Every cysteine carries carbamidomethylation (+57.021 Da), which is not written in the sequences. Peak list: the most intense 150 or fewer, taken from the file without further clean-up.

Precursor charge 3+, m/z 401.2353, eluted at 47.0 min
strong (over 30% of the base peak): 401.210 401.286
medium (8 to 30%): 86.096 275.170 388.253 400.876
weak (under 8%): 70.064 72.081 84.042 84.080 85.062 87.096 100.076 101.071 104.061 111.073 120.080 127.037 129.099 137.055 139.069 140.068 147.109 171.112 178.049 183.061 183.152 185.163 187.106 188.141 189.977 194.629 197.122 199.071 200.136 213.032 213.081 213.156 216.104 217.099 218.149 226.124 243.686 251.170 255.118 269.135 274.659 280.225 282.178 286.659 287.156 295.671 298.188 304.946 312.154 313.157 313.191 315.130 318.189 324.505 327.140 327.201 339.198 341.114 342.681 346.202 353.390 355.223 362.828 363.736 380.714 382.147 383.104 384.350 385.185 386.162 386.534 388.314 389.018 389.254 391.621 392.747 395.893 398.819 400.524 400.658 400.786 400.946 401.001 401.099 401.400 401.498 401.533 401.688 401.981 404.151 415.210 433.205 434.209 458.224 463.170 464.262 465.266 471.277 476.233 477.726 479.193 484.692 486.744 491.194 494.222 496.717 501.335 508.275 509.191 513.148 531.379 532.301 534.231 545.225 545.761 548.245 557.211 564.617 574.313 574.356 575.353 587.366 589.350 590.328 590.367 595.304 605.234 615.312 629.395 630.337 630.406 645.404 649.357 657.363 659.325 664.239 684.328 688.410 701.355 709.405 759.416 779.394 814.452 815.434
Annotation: 218.149 (y2+) | 275.170 (y3+) | 388.253 (y4+) | 194.629 (y4++) | 501.335 (y5+) | 251.170 (y5++) | 629.395 (y6+) | 200.136 (b2+) | 287.156 (b5++) | 701.355 (b6+) | 814.452 (b7+) | 464.262 (b8++) | 709.405 (y7-NH3+) | 684.328 (b6-NH3+) | 339.198 (internal PQL) | 70.064 (immonium P) | 84.080 (immonium K-NH3) | 86.096 (immonium L/I) | 101.071 (immonium Q) | 120.080 (immonium F) | 389.254 (y4+ 13C)
Best candidate: AKFEPQLLGAK
Probability correct: 99%
Also possible: none
PTMs: none | Molecular formula: C56H92N14O15 | Monoisotopic mass: 1200.6867 Da | Mass error: -2.1 ppm | Matched intensity: 19% | Protein match: Putative methionine--tRNA ligase (L484_011249, W9RLU8) | Location: 144-154 | Precursor neutral mass: 1200.684 Da | Residues the ladder does not order: A1-K2, F3-P5, A10-K11

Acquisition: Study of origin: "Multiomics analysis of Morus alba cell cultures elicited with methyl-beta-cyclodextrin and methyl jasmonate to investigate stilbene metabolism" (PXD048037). Organism: Morus alba. Sample conditions: material: suspension culture cells; extract: total protein, phenol extraction, tryptic digest. Protein cleavage by trypsin. For these measurements the instrument was 6550 iFunnel Q-TOF LC/MS and fragmentation was done by CID.